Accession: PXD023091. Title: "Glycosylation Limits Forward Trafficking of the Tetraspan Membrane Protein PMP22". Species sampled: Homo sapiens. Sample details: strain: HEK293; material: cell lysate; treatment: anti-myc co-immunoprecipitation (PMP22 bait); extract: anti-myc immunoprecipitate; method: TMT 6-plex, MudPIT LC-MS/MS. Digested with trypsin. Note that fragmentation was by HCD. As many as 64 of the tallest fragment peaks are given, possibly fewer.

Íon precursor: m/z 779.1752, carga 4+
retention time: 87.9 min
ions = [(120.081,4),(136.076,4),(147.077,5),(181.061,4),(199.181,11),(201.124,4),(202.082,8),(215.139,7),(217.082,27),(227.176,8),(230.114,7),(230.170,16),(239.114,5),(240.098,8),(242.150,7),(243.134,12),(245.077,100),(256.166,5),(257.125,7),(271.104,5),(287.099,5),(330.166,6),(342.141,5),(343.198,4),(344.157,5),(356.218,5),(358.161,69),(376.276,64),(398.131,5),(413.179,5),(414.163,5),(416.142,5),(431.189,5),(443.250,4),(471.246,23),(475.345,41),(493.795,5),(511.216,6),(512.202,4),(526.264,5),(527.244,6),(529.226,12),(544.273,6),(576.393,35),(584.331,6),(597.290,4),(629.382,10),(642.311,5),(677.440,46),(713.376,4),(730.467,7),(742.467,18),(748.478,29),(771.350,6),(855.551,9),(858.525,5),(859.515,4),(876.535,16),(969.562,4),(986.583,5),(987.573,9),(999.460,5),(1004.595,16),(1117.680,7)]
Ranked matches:
  DELILEGNDIELVSNSAALIQQATTVK[+229.1629] 0.99
Calculated monoisotopic mass: 3112.6706 Da; Bonds covered: 14 of 26; Protein match: Large ribosomal subunit protein uL6 (RPL9, P32969); Neutral mass: 3112.672 Da
Assigned peaks: 199.181 (LI-CO internal), 201.124 (TV internal), 202.082 (SN internal), 215.139 (EL-CO internal), 217.082 (a2), 227.176 (LI internal), 230.114 (SAA internal), 230.170 (intact tag), 242.150 (IQ internal), 243.134 (EL internal), 245.077 (b2), 256.166 (AAL internal), 257.125 (QQ internal), 287.099 (GND internal), 330.166 (a3), 343.198 (SAAL internal), 344.157 (NSAA internal), 356.218 (ELI internal), 358.161 (b3), 376.276 (y1), 416.142 (EGND internal), 443.250 (a4), 471.246 (b4), 475.345 (y2), 493.795 (y7-H2O^2+), 576.393 (y3), 584.331 (b5), 677.440 (y4), 713.376 (b6), 730.467 (y5-H2O), 748.478 (y5), 858.525 (y6-H2O), 859.515 (y6-NH3), 876.535 (y6), 986.583 (y7-H2O), 987.573 (y7-NH3), 999.460 (b9), 1004.595 (y7), 1117.680 (y8)